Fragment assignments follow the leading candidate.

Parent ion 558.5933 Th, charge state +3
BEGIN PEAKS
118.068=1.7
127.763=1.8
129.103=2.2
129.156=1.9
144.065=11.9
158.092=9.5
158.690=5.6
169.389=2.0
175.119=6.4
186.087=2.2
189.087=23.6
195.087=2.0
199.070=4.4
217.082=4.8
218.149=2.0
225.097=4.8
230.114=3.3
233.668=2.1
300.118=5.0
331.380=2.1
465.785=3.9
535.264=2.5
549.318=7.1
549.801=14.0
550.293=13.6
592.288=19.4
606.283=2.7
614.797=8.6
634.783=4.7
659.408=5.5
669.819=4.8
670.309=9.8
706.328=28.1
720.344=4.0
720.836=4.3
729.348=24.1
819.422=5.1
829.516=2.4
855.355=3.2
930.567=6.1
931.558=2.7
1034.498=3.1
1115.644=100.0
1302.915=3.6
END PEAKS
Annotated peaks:
175.119: y_1
535.264: y_4
592.288: y_5
706.328: y_6
819.422: y_7
1034.498: y_9
614.797: y_11^2
729.348: y_13^2
217.082: b_2
855.355: b_8
158.092: y_1-NH3
606.283: y_11-NH3^2
669.819: y_12-H2O^2
670.309: y_12-NH3^2
720.344: y_13-H2O^2
720.836: y_13-NH3^2
199.070: b_2-H2O
300.118: b_3-H2O
189.087: a_2
186.087: internal QG
195.087: internal GH
225.097: internal HS
230.114: internal TQ
Best match: DTTQGHSQINGC(cam)TVR
Est. probability: 0.99
Competing matches: none in contention
PTMs: carbamidomethylation on C12
Molecular formula: C65H108N24O26S
Theoretical neutral mass: 1672.7587 Da
Error: -0.4 ppm
Matched intensity: 49%
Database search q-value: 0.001
Taxon: Escherichia coli
Measured neutral mass: 1672.758 Da
Peptide ends: one end was not made by the enzyme
Order not shown by the fragments: D1-T2, T3-Q4, G5-H6, S7-Q8, C12-V14

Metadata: The sample under study is from Escherichia coli. Sample details: strain: chi1488 (minicell-producing); material: minicells (cell poles); extract: anti-GFP pull-down of MS2-GFP-bound RNA, on-bead tryptic digest. Digestion was done with trypsin. The instrument in this experiment was Q Exactive Plus. The software merged each recognised isotope cluster into one peak at charge 1.